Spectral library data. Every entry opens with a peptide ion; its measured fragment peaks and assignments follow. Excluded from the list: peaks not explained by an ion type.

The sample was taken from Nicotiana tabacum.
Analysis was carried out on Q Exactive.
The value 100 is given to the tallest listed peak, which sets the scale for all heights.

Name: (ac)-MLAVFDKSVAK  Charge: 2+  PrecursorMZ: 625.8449
104.053 9 M immonium
120.081 31 F immonium
129.102 38 y1-H2O
130.087 13 y1-NH3
143.118 11 int. AV-CO
146.064 16 a1
147.113 24 y1
157.134 10 int. LA-CO
159.113 42 int. SV-CO
171.113 7 int. AV
174.058 11 b1
185.129 17 int. LA
187.107 7 int. SV
201.123 5 y2-NH3
218.150 17 y2
287.143 100 b2
358.180 65 b3
397.723 10 y7²⁺
404.250 14 y4
447.259 14 y8²⁺
457.248 12 b4
482.777 20 y9²⁺
539.319 20 y10²⁺
647.373 18 y6
794.442 67 y7
893.510 43 y8
964.546 38 y9
1077.624 9 y10
Certainty: almost certain